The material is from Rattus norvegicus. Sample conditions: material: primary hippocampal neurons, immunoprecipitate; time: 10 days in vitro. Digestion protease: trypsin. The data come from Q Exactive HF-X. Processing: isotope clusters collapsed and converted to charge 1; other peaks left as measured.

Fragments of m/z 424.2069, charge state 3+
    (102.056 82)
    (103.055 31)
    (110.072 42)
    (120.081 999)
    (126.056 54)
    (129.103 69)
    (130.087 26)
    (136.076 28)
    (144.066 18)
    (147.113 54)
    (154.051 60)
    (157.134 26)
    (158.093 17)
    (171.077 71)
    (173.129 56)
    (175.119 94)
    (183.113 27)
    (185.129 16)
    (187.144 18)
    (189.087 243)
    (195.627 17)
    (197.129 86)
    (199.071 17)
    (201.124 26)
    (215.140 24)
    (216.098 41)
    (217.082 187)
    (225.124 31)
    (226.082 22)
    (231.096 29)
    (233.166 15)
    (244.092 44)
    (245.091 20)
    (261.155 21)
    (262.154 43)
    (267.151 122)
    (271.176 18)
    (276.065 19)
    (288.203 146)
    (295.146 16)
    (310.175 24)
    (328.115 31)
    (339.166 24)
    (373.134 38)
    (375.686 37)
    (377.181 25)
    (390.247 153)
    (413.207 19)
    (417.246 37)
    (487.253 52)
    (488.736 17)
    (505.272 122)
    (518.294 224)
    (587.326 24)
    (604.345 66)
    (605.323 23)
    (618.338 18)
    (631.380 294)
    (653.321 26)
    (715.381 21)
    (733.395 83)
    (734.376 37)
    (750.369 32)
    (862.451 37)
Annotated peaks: 147.113 -> y1+ +K | 390.247 -> y3+ +SR | 195.627 -> y3++ | 505.272 -> y4+ +D | 604.345 -> y5+ +V | 733.395 -> y6+ +E | 488.736 -> y8++ +NE | 295.146 -> b2+ +FF | 129.103 -> y1-H2O+ | 130.087 -> y1-NH3+ | 587.326 -> y5-NH3+ | 715.381 -> y6-H2O+ | 267.151 -> a2+ | 373.134 -> int. NEE | 102.056 -> E immonium | 120.081 -> F immonium
Sequences that fit: {"FFNEEVDSRK": "99%"}
Monoisotopic mass: 1269.5990 Da
Matched intensity: 43%
Bonds covered: 6 of 9
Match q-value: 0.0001
Protein's organism: Rattus norvegicus
Measured neutral mass: 1269.599 Da